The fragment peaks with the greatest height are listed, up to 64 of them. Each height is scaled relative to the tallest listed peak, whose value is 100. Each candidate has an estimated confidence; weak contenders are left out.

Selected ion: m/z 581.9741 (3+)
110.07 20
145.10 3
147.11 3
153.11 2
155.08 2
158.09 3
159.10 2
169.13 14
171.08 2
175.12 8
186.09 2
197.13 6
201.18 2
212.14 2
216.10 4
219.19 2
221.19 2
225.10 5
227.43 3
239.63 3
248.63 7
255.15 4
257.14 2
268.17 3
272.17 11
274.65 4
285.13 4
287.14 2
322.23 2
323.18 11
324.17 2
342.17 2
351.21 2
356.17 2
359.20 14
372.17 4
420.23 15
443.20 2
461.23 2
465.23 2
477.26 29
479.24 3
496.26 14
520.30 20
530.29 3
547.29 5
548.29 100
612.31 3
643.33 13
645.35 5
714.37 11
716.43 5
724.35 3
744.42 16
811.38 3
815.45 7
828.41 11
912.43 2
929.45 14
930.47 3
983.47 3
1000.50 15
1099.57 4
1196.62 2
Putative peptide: [iTRAQ8plex]-DGAPVATNAFHSPR
Assignment confidence: 99%
Alternative assignments: none in contention
Elemental formula: C69[13C]7H118N23[15N]O23; Theoretical neutral mass: 1742.9007 Da; Stretches of unproven order: none
Ions assigned: {"y1": 175.12, "y2": 272.17, "y3": 359.20, "y4": 496.26, "y4^2": 248.63, "y5": 643.33, "y6": 714.37, "y7": 828.41, "y8": 929.45, "y8^2": 465.23, "y9": 1000.50, "y10": 1099.57, "y11": 1196.62, "b1": 420.23, "b2": 477.26, "b3": 548.29, "b4": 645.35, "b5": 744.42, "b6": 815.45, "y1-NH3": 158.09, "y2-NH3": 255.15, "y3-NH3": 342.17, "y4-NH3": 479.24, "y4-H2O^2": 239.63, "y7-NH3": 811.38, "y8-NH3": 912.43, "y9-NH3": 983.47, "b3-H2O": 530.29, "a3": 520.30, "a5": 716.43, "int. PV-CO": 169.13, "int. NA": 186.09, "int. PV": 197.13, "int. TN": 216.10, "int. HS": 225.10, "int. FH-CO": 257.14, "int. APV": 268.17, "int. FH": 285.13, "int. ATN": 287.14, "int. AFH": 356.17, "int. FHS": 372.17, "int. AFHS": 443.20, "imm H": 110.07}

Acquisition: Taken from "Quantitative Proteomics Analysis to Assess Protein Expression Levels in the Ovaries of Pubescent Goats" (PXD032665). Sample origin: Capra hircus. Experimental condition: strain: Anhui white goat; material: ovary; itraq mix: prepubertal and pubertal ovaries. The peptides come from proteins digested with trypsin. Data were collected on Q Exactive HF.